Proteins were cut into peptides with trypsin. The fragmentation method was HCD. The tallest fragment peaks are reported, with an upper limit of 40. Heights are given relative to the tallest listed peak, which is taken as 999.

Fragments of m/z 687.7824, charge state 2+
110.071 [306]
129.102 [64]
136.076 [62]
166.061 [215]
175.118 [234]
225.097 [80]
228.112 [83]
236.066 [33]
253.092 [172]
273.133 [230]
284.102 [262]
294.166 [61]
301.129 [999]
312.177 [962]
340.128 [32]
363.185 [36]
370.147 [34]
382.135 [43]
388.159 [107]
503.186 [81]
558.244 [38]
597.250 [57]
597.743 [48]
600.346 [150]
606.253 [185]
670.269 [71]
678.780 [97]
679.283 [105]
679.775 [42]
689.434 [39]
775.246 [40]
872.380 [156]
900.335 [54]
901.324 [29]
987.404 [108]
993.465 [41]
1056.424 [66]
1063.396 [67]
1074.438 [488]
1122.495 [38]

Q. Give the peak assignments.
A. 175.118 y1 | 312.177 y2 | 558.244 y4 | 872.380 y6 | 987.404 y7 | 1074.438 y8 | 606.253 y9(2+) | 301.129 b2 | 388.159 b3 | 503.186 b4 | 1063.396 b8 | 294.166 y2-H2O | 1056.424 y8-H2O | 597.250 y9-H2O(2+) | 597.743 y9-NH3(2+) | 370.147 b3-H2O | 273.133 a2 | 678.780 precursor-H2O(2+) | 225.097 int HS | 253.092 int DH | 110.071 imm H | 136.076 imm Y | 679.283 precursor-H2O(2+) 13C

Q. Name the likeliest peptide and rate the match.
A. YHSDWQMDHR 0.99

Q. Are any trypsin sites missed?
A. No missed cleavages.

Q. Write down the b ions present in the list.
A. b2, b3, b4 and b8.

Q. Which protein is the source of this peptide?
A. Chromodomain-helicase-DNA-binding protein 1 (CHD1, O14646), residues 1660 to 1669.